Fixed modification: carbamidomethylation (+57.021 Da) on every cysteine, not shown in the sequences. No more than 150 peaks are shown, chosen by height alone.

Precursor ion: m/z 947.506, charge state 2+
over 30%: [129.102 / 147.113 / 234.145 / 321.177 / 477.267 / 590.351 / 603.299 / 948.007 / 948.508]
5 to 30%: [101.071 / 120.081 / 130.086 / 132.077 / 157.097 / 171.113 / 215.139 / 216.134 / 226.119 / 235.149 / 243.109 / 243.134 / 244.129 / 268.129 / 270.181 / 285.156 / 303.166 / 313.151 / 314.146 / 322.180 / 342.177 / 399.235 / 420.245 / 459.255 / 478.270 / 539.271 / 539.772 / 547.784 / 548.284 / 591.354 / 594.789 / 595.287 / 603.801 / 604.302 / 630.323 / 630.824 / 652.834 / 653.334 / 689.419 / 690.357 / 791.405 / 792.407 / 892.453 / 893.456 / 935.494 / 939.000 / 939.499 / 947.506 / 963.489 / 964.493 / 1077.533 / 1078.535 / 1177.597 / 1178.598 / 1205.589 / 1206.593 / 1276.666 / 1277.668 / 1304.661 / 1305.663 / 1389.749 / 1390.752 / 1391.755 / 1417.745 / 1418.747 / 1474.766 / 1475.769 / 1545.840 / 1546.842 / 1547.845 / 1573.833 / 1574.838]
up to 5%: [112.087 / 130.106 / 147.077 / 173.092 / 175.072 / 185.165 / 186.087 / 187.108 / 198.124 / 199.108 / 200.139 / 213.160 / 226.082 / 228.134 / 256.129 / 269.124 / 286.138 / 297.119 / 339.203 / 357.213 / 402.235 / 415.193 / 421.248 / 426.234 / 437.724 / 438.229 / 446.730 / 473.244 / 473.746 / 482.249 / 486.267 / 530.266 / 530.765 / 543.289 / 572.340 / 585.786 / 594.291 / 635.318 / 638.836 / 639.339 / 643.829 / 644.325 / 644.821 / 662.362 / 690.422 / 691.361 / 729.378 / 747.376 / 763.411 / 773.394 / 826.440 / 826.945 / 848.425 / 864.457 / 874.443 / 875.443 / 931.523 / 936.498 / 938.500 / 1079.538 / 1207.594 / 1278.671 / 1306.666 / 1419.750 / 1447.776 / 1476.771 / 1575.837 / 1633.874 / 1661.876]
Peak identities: 101.07 immonium Q; 112.09 immonium R-NH3; 120.08 immonium F; 129.10 y1-H2O; 130.09 y1-NH3; 130.11 y1-H2O 13C; 147.08 int(SS-CO); 147.11 y1; 157.10 int(GV); 171.11 int(LG); 173.09 int(TA); 175.07 int(SS); 185.17 int(VL-CO); 186.09 int(AN); 187.11 int(VS); 200.14 int(QV-CO); 213.16 int(VL); 215.14 a2; 216.13 y2-H2O; 226.12 int(GVS-H2O); 228.13 int(QV); 234.15 y2; 235.15 y2 13C; 243.11 int(NQ); 243.13 b2; 244.13 int(GVS); 270.18 int(VLG); 303.17 y3-H2O; 314.15 int(ANQ); 321.18 y3; 322.18 y3 13C; 342.18 int(NQV); 357.21 int(LGVS); 399.24 b3; 402.24 y4-H2O; 415.19 int(TANQ); 420.25 y4; 421.25 y4 13C; 459.26 y5-H2O; 473.24 b9-H2O(2+); 473.75 b9-H2O(2+) 13C; 477.27 y5; 478.27 y5 13C; 482.25 b9(2+); 486.27 b4; 530.27 b10-H2O(2+); 530.77 b10-H2O(2+) 13C; 539.27 b10(2+); 539.77 b10(2+) 13C; 543.29 b5; 572.34 y6-H2O; 590.35 y6; 591.35 y6 13C; 594.29 b11-H2O(2+); 594.79 b11-NH3(2+); 595.29 b11-NH3(2+) 13C; 603.30 b11(2+); 603.80 b11(2+) 13C; 604.30 b11(2+) 13C2; 643.83 b12-H2O(2+); 644.33 b12-NH3(2+); 644.82 b12-NH3(2+) 13C; 652.83 b12(2+); 653.33 b12(2+) 13C; 662.36 a6; 689.42 y7; 690.36 b6; 690.42 y7 13C; 691.36 b6 13C; 729.38 b14-NH3(2+); 763.41 a7; 773.39 b7-H2O; 791.41 b7; 792.41 b7 13C; 826.44 y16(2+); 826.95 y16(2+) 13C; 864.46 a8; 892.45 b8; 893.46 b8 13C; 931.52 y9; 935.49 a9; 936.50 a9 13C; 938.50 prec-H2O(2+); 939.00 prec-NH3(2+); 939.50 prec-NH3(2+) 13C; 947.51 prec(2+); 948.01 prec(2+) 13C; 948.51 prec(2+) 13C2; 963.49 b9; 964.49 b9 13C; 1077.53 b10; 1078.54 b10 13C; 1079.54 b10 13C2; 1177.60 a11; 1178.60 a11 13C; 1205.59 b11; 1206.59 b11 13C; 1207.59 b11 13C2; 1276.67 a12; 1277.67 a12 13C; 1278.67 a12 13C2; 1304.66 b12; 1305.66 b12 13C; 1306.67 b12 13C2; 1389.75 a13; 1390.75 a13 13C; 1391.76 a13 13C2; 1417.75 b13; 1418.75 b13 13C; 1419.75 b13 13C2; 1474.77 b14; 1475.77 b14 13C; 1476.77 b14 13C2; 1545.84 a15; 1546.84 a15 13C; 1547.85 a15 13C2; 1573.83 b15; 1633.87 y16-H2O
Rank 1: IERSGFTTANQVLGVSSK, 99%
Molecular formula: C81H136N24O28
Theoretical neutral mass: 1892.9956 Da
Matched intensity: 90%
Bonds covered: 16 of 17
Precursor neutral mass: 1892.997 Da
Order taken from the database: I1-E2

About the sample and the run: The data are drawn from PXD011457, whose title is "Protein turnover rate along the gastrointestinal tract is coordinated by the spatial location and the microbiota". Source organism: Mus musculus. Conditions of this sample: fraction: SAX fraction pH 11. Digestion protease: trypsin. MS2 fragmentation method: HCD.